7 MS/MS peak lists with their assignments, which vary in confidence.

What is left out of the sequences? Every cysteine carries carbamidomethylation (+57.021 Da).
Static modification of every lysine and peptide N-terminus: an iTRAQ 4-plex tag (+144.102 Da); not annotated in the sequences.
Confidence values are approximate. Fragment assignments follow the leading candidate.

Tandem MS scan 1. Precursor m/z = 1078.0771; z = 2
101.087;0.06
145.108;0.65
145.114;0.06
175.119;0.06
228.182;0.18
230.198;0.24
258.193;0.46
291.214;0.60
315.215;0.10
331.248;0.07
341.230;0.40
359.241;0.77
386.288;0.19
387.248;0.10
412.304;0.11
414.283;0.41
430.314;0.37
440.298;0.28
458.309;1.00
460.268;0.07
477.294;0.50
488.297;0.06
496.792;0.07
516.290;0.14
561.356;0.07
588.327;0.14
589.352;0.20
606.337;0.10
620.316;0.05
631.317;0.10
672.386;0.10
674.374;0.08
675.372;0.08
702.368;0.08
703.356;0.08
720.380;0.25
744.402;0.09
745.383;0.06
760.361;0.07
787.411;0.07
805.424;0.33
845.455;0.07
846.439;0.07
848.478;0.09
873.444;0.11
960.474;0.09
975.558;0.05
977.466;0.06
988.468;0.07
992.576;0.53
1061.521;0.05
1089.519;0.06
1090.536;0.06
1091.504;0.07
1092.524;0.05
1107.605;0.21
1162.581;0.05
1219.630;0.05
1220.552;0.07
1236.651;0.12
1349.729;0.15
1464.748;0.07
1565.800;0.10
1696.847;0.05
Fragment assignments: none made
Suggested sequence: unknown

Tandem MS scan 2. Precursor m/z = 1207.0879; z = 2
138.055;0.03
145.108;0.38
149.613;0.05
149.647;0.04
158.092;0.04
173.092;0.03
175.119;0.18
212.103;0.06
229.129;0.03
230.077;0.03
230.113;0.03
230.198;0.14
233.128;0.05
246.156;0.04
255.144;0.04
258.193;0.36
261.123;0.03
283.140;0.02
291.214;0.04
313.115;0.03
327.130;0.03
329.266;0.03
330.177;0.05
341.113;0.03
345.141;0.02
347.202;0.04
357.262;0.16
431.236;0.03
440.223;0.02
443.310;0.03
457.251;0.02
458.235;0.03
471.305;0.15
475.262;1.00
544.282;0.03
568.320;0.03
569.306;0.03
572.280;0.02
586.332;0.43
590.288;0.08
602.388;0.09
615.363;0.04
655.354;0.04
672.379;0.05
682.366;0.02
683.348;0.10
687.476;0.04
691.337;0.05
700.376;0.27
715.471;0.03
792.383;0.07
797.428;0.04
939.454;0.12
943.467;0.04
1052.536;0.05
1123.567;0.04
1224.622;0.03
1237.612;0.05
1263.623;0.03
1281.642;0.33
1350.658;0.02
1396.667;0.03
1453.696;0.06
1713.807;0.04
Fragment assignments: none made
Suggested sequence: unknown

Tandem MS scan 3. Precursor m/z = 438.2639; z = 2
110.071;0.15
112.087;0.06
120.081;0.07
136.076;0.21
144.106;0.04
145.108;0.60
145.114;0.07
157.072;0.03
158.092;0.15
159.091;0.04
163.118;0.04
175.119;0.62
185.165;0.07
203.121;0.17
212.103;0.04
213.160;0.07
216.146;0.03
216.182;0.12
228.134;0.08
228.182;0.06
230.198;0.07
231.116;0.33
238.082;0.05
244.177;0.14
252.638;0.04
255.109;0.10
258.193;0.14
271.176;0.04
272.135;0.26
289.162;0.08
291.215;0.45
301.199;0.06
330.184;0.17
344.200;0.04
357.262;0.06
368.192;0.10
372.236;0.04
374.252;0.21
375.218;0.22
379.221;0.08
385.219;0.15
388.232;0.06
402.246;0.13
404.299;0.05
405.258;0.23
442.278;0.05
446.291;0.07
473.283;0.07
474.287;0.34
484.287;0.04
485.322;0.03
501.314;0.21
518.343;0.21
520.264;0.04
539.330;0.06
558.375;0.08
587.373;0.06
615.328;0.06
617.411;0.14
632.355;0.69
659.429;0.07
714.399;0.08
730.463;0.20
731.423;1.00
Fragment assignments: none made
Suggested sequence: not identified

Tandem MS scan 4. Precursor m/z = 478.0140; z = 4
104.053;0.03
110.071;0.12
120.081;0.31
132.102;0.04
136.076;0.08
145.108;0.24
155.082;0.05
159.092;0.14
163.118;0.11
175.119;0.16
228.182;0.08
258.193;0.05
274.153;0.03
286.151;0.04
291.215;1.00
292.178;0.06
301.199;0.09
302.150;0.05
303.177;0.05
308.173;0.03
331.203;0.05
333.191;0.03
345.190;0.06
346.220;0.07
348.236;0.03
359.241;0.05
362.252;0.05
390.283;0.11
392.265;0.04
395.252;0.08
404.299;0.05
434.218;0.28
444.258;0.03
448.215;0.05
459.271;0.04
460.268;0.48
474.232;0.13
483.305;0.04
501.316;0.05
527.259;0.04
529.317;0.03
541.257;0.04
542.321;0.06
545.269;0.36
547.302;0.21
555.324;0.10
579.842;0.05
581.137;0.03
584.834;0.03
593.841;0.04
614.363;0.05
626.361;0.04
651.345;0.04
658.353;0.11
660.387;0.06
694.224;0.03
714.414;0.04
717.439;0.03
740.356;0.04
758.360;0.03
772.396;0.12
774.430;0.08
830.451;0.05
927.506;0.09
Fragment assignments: none made
Suggested sequence: unassigned

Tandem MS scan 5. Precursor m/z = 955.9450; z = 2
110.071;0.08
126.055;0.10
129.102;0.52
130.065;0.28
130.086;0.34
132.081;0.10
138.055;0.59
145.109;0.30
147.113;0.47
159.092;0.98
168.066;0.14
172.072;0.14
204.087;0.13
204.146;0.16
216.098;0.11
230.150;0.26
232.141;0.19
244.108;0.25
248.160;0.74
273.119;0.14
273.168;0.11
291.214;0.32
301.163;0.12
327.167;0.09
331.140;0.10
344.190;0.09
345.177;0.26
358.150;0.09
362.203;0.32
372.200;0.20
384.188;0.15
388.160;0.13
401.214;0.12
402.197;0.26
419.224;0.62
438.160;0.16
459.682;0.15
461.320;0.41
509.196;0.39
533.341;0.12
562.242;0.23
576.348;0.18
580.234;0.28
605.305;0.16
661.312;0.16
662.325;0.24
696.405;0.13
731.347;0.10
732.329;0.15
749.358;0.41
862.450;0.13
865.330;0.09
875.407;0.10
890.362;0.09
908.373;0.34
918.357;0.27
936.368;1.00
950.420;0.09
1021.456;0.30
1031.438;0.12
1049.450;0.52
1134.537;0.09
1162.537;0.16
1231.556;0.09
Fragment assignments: none made
Suggested sequence: no reliable match

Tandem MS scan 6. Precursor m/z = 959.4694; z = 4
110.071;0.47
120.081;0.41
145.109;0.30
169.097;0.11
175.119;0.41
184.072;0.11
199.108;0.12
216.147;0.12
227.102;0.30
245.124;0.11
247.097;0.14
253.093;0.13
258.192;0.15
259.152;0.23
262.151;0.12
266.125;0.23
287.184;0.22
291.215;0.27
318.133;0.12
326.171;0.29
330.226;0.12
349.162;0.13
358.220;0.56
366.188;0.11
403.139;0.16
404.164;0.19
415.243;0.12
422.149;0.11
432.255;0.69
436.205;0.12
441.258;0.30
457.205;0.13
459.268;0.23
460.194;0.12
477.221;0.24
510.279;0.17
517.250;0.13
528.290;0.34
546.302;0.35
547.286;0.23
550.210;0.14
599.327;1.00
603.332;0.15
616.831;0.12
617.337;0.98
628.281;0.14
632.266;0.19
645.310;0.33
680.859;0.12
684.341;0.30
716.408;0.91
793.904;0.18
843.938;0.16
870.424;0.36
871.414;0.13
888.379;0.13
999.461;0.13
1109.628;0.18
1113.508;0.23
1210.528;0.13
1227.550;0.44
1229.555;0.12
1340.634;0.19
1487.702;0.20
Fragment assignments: none made
Suggested sequence: none found

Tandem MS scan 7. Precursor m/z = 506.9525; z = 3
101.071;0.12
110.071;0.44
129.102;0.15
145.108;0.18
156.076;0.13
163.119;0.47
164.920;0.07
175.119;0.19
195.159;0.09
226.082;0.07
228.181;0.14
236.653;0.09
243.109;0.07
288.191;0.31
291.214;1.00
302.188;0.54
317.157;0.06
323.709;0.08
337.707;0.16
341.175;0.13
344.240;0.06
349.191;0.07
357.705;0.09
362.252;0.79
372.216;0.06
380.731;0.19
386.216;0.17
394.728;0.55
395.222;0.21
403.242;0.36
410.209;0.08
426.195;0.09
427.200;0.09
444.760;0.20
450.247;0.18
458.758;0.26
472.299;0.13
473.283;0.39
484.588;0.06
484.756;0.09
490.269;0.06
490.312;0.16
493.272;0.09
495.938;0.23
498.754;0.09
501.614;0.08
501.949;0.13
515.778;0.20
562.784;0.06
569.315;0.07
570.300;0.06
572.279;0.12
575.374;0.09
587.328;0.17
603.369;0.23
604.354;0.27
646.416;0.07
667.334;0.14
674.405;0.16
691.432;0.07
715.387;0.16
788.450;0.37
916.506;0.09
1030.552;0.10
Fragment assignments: none made
Suggested sequence: no peptide assigned

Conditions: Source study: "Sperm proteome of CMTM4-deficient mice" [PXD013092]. Sample species: Mus musculus. Experimental condition: material: sperm; itraq mix: Cmtm4 knockout and wild type. For digestion, trypsin was used. For these measurements the instrument was Q Exactive.